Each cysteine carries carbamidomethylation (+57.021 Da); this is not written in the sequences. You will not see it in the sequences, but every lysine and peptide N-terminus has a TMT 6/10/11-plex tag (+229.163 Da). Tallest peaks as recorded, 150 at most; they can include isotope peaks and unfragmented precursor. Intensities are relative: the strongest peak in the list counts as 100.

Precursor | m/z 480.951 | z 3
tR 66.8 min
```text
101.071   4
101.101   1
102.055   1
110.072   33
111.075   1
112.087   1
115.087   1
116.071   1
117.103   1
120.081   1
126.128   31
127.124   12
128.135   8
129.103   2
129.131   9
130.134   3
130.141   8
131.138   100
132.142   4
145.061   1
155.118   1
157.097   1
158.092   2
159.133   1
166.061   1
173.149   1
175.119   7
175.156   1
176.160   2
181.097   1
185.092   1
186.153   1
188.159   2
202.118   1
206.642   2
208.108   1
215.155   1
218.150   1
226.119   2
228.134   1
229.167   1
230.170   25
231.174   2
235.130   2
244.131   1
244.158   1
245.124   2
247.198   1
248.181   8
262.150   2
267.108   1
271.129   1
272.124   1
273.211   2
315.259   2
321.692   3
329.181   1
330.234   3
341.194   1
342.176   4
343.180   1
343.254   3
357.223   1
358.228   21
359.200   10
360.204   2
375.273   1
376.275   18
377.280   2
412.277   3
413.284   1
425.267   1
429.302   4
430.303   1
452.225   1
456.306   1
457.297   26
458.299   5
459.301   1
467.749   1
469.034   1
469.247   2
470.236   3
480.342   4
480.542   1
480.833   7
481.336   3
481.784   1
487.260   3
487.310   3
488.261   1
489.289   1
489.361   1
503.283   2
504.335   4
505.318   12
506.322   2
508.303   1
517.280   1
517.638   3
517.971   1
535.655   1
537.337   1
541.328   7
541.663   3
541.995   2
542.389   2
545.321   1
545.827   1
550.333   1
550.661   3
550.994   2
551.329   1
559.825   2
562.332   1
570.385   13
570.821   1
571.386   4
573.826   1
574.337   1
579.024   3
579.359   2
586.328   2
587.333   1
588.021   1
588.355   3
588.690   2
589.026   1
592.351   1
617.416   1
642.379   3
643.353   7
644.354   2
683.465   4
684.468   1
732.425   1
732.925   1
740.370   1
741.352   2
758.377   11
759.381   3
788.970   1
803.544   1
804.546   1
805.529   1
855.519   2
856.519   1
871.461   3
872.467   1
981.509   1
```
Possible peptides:
1) QVLLN(+0.98)GVQPSR (99%)
Modifications: deamidation on N5
Formula: C60[13C]4H110N17[15N]O19
Matched intensity: 64%
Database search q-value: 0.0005
Source protein: Complement C3 (C3, Q2UVX4)
Species: Bos taurus
Order not shown by the fragments: none
Peak annotations: 101.07 = imm Q | 112.09 = imm R-NH3 | 126.13 = tag reporter | 127.12 = tag reporter | 128.14 = tag reporter | 129.10 = internal GV-CO | 129.13 = tag reporter | 130.13 = tag reporter | 130.14 = tag reporter | 131.14 = tag reporter | 132.14 = tag reporter isotope | 157.10 = internal GV | 158.09 = y1-NH3 | 175.12 = y1 | 185.09 = internal PS | 226.12 = internal QP | 228.13 = internal VQ | 230.17 = whole tag | 231.17 = whole tag isotope | 235.13 = y4-H2O 2+ | 244.13 = y4 2+ | 245.12 = y2-NH3 | 262.15 = y2 | 272.12 = internal N(+0.98)GV | 330.23 = a1 | 341.19 = y3-H2O | 342.18 = y3-NH3 | 343.18 = y3-NH3 isotope | 358.23 = b1 | 359.20 = y3 | 360.20 = y3 isotope | 429.30 = a2 | 430.30 = a2 isotope | 457.30 = b2 | 458.30 = b2 isotope | 459.30 = b2 2nd isotope | 469.25 = y4-H2O | 470.24 = y4-NH3 | 487.26 = y4 | 488.26 = y4 isotope | 542.39 = a3 | 570.39 = b3 | 571.39 = b3 isotope | 586.33 = y5 | 587.33 = y5 isotope | 643.35 = y6 | 644.35 = y6 isotope | 683.47 = b4 | 684.47 = b4 isotope | 740.37 = y7-H2O | 741.35 = y7-NH3 | 758.38 = y7 | 759.38 = y7 isotope | 855.52 = b6 | 856.52 = b6 isotope | 871.46 = y8 | 872.47 = y8 isotope

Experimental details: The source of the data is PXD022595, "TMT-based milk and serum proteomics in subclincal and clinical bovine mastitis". Derived from Bos taurus. The sample: material: serum. Peptides were generated by digestion with trypsin. Instrument for these spectra: Q Exactive.